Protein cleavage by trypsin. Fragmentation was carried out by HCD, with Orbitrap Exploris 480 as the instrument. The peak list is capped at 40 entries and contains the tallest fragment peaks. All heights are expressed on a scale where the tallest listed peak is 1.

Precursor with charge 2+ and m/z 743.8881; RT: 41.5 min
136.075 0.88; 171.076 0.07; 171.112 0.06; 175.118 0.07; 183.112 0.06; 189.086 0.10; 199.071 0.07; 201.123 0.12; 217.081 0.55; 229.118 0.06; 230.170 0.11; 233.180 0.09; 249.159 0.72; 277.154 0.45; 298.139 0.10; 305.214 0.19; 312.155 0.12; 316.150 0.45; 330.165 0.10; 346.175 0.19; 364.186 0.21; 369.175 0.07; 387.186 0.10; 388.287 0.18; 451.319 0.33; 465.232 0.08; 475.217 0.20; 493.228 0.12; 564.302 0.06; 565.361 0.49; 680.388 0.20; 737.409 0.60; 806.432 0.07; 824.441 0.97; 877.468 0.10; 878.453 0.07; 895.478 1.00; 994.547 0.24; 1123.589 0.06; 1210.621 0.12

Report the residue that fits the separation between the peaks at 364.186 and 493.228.
Measured gap 129.042 versus residue mass 129.043: a match to glutamate (E).

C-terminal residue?
K = lysine.

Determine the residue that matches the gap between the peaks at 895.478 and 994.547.
Here the gap is 99.069, a match for valine (V) with its residue mass of 99.068.

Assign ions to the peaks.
{"y1": 451.319, "y2": 565.361, "y3": 680.388, "y4": 737.409, "y5": 824.441, "y6": 895.478, "y7": 994.547, "y8": 1123.589, "y9": 1210.621, "b2": 277.154, "b3": 364.186, "b4": 493.228, "y5-H2O": 806.432, "y6-H2O": 877.468, "y6-NH3": 878.453, "b3-H2O": 346.175, "b4-H2O": 475.217, "a2": 249.159, "a4": 465.232, "internal VA": 171.112, "internal LS-H2O": 183.112, "internal SE-CO": 189.086, "internal SE-H2O": 199.071, "internal LS": 201.123, "internal SE": 217.081, "internal EV": 229.118, "internal SEV-H2O": 298.139, "internal LSE-H2O": 312.155, "internal SEV": 316.150, "internal LSE": 330.165, "internal SEVA": 387.186, "imm(Y)": 136.075, "whole tag": 305.214}

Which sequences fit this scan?
1) YLSEVASGDNK[TMTpro] (0.99)

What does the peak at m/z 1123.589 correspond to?
Assignment for m/z 1123.589: y8, i.e. the last 8 residues (EVASGDNK), charge 1+.